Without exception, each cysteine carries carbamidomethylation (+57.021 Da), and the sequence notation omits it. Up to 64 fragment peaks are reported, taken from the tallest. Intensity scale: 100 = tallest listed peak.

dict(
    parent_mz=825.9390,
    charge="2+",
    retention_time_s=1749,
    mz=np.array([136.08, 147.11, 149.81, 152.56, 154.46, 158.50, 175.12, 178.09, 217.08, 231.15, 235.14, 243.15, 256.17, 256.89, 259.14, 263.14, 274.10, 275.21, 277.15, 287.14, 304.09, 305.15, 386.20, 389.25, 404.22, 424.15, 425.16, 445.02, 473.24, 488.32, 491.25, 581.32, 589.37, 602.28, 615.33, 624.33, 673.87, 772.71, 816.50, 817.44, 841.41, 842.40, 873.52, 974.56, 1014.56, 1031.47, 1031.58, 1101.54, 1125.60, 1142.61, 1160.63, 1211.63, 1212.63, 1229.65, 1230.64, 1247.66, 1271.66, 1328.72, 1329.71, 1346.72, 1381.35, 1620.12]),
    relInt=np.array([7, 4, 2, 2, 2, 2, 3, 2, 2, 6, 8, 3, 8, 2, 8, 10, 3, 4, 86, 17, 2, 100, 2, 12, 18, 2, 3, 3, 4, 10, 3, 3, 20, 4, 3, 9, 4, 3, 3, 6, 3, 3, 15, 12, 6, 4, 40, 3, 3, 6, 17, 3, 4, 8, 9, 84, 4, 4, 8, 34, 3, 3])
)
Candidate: [Acetyl]-VYVSEGTGNITVNKK (confidence 0.75); or something else (confidence 0.25)
Labelled peaks:
  147.11 y(1)+
  275.21 y(2)+
  389.25 y(3)+
  488.32 y(4)+
  589.37 y(5)+
  816.50 y(7)+
  873.52 y(8)+
  974.56 y(9)+
  1031.58 y(10)+
  1160.63 y(11)+
  1247.66 y(12)+
  624.33 y(12)++
  1346.72 y(13)+
  673.87 y(13)++
  305.15 b(2)+
  404.22 b(3)+
  491.25 b(4)+
  1014.56 y(10)-NH3+
  1142.61 y(11)-H2O+
  1229.65 y(12)-H2O+
  1230.64 y(12)-NH3+
  615.33 y(12)-H2O++
  1328.72 y(13)-H2O+
  1329.71 y(13)-NH3+
  287.14 b(2)-H2O+
  386.20 b(3)-H2O+
  473.24 b(4)-H2O+
  602.28 b(5)-H2O+
  277.15 a(2)+
  217.08 int(SE)
  235.14 int(YV-CO)
  243.15 int(NK)
  263.14 int(YV)
  274.10 int(SEG)
  136.08 Imm-Y

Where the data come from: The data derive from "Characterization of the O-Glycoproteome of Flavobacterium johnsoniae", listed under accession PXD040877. Source organism: Flavobacterium johnsoniae UW101. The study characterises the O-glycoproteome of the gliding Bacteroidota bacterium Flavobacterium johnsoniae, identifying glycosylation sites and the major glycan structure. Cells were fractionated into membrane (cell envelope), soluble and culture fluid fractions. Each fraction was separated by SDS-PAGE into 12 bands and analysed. Conditions of this sample: strain: UW101; extract: SDS-PAGE gel bands, trypsin digest. Proteins were digested with trypsin. The experiment used Orbitrap Fusion Lumos as its mass spectrometer.